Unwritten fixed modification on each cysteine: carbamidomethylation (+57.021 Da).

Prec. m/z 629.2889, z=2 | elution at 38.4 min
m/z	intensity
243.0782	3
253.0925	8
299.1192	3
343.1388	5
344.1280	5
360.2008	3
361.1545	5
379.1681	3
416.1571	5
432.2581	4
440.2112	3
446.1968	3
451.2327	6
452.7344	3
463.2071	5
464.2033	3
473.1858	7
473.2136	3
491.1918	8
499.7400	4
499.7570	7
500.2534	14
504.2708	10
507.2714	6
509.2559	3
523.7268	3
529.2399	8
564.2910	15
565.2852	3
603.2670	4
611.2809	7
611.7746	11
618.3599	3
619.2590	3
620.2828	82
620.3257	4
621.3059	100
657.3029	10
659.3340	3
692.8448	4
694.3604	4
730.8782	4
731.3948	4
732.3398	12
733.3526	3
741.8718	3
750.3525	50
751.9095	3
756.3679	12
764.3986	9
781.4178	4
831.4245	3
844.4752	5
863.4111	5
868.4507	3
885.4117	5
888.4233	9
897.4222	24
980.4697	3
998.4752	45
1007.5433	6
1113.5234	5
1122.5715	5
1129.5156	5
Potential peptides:
  QMTFEGGFQGR, 99%
Formula: C54H80N16O17S; Theoretical neutral mass: 1256.5608 Da; Intensity explained: 62%; Cleavages seen: 8 of 10; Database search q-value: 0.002; Precursor neutral mass: 1256.563 Da
Annotated peaks: 621.3059 -> y6, 620.2828 -> precursor-H2O^2, 750.3525 -> y7, 998.4752 -> y9, 897.4222 -> y8, 564.2910 -> y5, 732.3398 -> y7-H2O, 491.1918 -> b4-NH3, 507.2714 -> y4, 1129.5156 -> y10, 344.1280 -> b3-NH3, 343.1388 -> b3-H2O, 361.1545 -> b3, 499.7400 -> y9^2, 360.2008 -> y3, 440.2112 -> y8-H2O^2, 243.0782 -> b2-NH3, 980.4697 -> y9-H2O, 619.2590 -> b5-H2O

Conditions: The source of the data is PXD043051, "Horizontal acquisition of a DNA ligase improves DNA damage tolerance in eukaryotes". Derived from Adineta vaga. Experimental condition: material: whole animal soluble protein extract. Protease used: trypsin. Instrument = timsTOF Pro.